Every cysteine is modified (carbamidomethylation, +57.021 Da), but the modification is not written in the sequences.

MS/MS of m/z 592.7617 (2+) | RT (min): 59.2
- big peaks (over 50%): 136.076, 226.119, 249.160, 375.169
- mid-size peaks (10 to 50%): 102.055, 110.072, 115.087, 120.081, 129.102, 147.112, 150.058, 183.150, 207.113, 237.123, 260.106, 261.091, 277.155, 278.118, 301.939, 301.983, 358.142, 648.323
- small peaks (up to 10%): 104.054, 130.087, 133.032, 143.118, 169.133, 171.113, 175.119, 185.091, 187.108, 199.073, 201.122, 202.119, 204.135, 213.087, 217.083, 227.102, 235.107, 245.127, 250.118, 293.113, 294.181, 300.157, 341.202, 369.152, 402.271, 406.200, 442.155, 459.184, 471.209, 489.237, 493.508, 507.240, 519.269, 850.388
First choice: YLETSSEPQM (prob. 99%)
Theoretical neutral mass: 1183.5067 Da; Mass error: +1.8 ppm; Share of listed intensity explained: 53%; Bonds covered: 6 of 9; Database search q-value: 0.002
Identified fragments: 136.076 [imm(Y)]; 375.169 [y3]; 226.119 [int. PQ]; 249.160 [a2]; 358.142 [y3-NH3]; 150.058 [y1]; 277.155 [b2]; 278.118 [y2]; 261.091 [y2-NH3]; 260.106 [y2-H2O]; 102.055 [imm(E)]; 507.240 [b4]; 489.237 [b4-H2O]; 406.200 [b3]; 227.102 [int. EP]; 199.073 [int. SE-H2O]; 104.054 [imm(M)]; 217.083 [int. SE]

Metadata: The sample is from Arabidopsis thaliana. Experimental condition: strain: Columbia-0; genotype: wild type. Enzyme: trypsin. Mass spectrometer Q Exactive HF, fragmentation HCD.